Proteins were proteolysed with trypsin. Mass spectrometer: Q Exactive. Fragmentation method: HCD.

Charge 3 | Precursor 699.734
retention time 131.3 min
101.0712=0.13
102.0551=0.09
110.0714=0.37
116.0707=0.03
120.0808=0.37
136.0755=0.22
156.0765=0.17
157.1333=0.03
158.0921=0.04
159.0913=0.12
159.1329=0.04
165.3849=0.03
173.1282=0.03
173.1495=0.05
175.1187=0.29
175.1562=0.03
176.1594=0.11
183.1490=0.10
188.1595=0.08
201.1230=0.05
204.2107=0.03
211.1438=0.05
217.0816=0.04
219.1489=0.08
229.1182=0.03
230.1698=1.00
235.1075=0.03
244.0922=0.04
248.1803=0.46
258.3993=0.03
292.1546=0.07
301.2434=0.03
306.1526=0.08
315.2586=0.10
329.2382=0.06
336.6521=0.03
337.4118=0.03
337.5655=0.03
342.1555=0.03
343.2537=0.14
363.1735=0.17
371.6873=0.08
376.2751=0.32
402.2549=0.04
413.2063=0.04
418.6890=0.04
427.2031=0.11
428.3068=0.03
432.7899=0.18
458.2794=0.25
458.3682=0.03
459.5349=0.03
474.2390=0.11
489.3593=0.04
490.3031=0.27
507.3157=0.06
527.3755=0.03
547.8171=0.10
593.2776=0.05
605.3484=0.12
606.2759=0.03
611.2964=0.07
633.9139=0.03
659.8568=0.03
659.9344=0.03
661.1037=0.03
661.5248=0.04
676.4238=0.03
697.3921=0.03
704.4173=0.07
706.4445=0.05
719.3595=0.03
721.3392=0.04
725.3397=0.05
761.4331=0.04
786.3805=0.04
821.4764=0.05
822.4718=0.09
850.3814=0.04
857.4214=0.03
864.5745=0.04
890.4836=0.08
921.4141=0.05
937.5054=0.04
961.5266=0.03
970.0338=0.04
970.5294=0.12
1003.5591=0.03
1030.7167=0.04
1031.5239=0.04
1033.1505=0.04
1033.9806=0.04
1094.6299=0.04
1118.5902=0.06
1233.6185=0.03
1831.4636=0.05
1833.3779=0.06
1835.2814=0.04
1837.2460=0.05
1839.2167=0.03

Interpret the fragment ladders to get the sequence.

The precursor at m/z 699.734, charge 3+, has a neutral mass of 2096.180 Da.

The y-ion series, read from the C-terminus, with a start of 19.018 (water plus a proton):
y1 376.2751: +357.2573 = K(+229.16)
y2 507.3157: +131.0406 = M
y3 864.5745: +357.2588 = K(+229.16)
y5 1094.6299: +230.0554 = a gap consistent with D + D
The gap from the last y ion to the whole peptide (MH+) is 1002.56, which corresponds to a stretch of undetermined residues

b ions, from the N-terminus, starting at a proton (1.007):
b1 343.2537: +342.2464 = L/I with the terminal +229.16
b2 458.2794: +115.0257 = D
b3 605.3484: +147.0690 = F
b4 704.4173: +99.0689 = V
b5 761.4331: +57.0158 = G
b6 890.4836: +129.0505 = E
b7 1003.5591: +113.0755 = L/I
b8 1118.5902: +115.0311 = a gap consistent with D
b9 1233.6185: +115.0283 = D
Delta (MH+ - H2O - last b): 845.56 = a stretch of undetermined residues

These singly charged ions give only part of the sequence: (+229.16)-LDFVGEL{115.0311}DK(+229.16)MK(+229.16). I and L are not distinguished.

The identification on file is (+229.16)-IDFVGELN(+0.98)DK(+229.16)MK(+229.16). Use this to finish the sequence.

N(+0.98) accounts for the 115.0311 gap (calc. 115.027).
Calculated mass 2096.180 Da; observed 2096.180 Da.

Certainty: secure
Identified fragments: {"102.0551": "E immonium", "120.0808": "F immonium", "230.1698": "tag ion", "315.2586": "a(1)", "343.2537": "b(1)", "376.2751": "y(1)", "432.7899": "y(3)++", "458.2794": "b(2)", "490.3031": "y(4)++", "507.3157": "y(2)", "547.8171": "y(5)++", "605.3484": "b(3)", "676.4238": "a(4)", "697.3921": "y(8)++", "704.4173": "b(4)", "719.3595": "internal-N(+0.98)DK(+229.16)M", "761.4331": "b(5)", "864.5745": "y(3)", "890.4836": "b(6)", "1003.5591": "b(7)", "1094.6299": "y(5)", "1118.5902": "b(8)", "1233.6185": "b(9)"}